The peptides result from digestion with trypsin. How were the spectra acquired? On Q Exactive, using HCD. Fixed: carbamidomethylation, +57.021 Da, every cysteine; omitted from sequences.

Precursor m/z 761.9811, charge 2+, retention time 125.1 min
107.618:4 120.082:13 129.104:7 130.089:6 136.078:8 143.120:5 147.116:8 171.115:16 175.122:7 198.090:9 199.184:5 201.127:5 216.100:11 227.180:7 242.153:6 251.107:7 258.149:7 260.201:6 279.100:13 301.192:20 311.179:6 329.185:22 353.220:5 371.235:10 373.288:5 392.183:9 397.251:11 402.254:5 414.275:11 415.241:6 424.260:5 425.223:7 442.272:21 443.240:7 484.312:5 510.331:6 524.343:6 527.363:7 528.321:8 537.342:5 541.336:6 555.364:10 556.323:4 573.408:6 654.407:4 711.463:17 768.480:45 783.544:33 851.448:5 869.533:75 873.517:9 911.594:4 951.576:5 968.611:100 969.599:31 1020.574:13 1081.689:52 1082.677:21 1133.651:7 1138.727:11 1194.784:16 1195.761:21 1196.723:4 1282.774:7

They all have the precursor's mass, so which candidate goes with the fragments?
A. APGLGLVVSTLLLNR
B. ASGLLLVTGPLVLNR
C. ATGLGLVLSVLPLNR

The answer is B. How many b and y ions match? 2 for A, 10 for B and 3 for C.

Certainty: firm, 99%
Labelled peaks: y1 = 175.122; y3 = 402.254; y6 = 711.463; y7 = 768.480; y8 = 869.533; y9 = 968.611; y10 = 1081.689; y10^2+ = 541.336; y11 = 1194.784; b3 = 216.100; b4 = 329.185; b5 = 442.272; b6 = 555.364; y9-17 = 951.576; b3-18 = 198.090; b4-18 = 311.179; b5-18 = 424.260; b6-18 = 537.342; a4 = 301.192; a5 = 414.275; a6 = 527.363; int SGL = 258.149; int SGLL = 371.235